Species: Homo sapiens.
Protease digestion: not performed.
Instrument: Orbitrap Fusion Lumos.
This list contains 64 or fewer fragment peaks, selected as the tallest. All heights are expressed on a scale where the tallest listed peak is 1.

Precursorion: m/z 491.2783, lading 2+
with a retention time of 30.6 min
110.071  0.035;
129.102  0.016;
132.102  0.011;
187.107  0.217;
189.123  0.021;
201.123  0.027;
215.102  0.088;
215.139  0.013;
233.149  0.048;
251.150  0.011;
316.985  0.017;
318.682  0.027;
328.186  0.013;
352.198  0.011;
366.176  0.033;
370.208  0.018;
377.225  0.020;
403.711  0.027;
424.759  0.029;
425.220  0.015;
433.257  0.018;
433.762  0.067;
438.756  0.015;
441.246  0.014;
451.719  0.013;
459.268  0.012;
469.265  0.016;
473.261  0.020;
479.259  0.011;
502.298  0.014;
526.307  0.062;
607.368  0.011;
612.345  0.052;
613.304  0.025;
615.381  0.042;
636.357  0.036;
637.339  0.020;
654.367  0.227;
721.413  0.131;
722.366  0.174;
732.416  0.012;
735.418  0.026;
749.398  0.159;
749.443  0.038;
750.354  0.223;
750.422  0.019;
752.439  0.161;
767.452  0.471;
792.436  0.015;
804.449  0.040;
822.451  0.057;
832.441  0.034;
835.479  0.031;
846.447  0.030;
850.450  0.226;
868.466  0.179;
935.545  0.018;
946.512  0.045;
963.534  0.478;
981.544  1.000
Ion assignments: y_1+ (132.102) | y_2+ (233.149) | y_3+ (370.208) | y_4+ (526.307) | y_5+ (654.367) | y_6+ (767.452) | y_7++ (433.762) | b_2+ (215.102) | b_3+ (328.186) | b_5+ (612.345) | b_6+ (749.398) | b_7+ (850.450) | y_2-H2O+ (215.139) | y_3-H2O+ (352.198) | y_5-H2O+ (636.357) | y_5-NH3+ (637.339) | y_5-H2O++ (318.682) | y_6-H2O+ (749.443) | y_6-NH3+ (750.422) | y_7-H2O++ (424.759) | b_7-H2O+ (832.441) | a_2+ (187.107) | a_6+ (721.413) | a_7+ (822.451) | precursor+ (981.544) | H immonium (110.071)
Candidate: DVLQRHTL, high
Modifications: none; Precursor error: +1.7 ppm; Cleavages seen: 7 of 7; Protein match: Phosphofurin acidic cluster sorting protein 2 (PACS2, Q86VP3)
Likely interfering peptide: DLHLKGQAV, 2+, precursor 490.78. Ions: y_2+ (189.123) | b_3+ (366.176) | b_4+ (479.259) | y_5+ (502.298) | y_6+ (615.381) | y_7+ (752.439) | b_7+ (792.436)